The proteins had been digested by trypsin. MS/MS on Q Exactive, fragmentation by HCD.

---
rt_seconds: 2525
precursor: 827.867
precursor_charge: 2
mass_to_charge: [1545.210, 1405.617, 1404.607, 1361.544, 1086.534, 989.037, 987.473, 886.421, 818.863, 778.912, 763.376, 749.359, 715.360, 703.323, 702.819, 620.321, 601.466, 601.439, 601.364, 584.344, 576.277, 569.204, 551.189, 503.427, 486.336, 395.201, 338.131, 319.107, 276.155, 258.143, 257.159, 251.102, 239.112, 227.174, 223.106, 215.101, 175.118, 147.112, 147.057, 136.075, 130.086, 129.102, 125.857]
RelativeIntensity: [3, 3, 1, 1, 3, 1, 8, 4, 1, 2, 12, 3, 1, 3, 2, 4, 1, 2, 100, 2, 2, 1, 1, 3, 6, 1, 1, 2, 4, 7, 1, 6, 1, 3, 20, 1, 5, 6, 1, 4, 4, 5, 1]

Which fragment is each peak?
147.11 [y1 +K], 276.16 [y2 +E], 620.32 [y6], 749.36 [y7 +E], 886.42 [y8 +H], 987.47 [y9 +T], 1086.53 [y10 +V], 1404.61 [y13 +SCQ], 702.82 [y13^2+], 251.10 [b2 +SY], 338.13 [b3 +S], 569.20 [b5 +CQ], 129.10 [y1-18], 130.09 [y1-17], 258.14 [y2-18], 551.19 [b5-18], 223.11 [a2], 818.86 [precursor-18^2+], 319.11 [int(SCQ)], 136.08 [imm(Y)]

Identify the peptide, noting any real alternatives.
SYSCQVTHEGSTVEK
Probability: 99%

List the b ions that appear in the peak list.
b2, b3 and b5.

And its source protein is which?
Immunoglobulin lambda-1 light chain (P0DOX8, Homo sapiens), residues 194 to 208 (other genes whose proteins hold it: 5).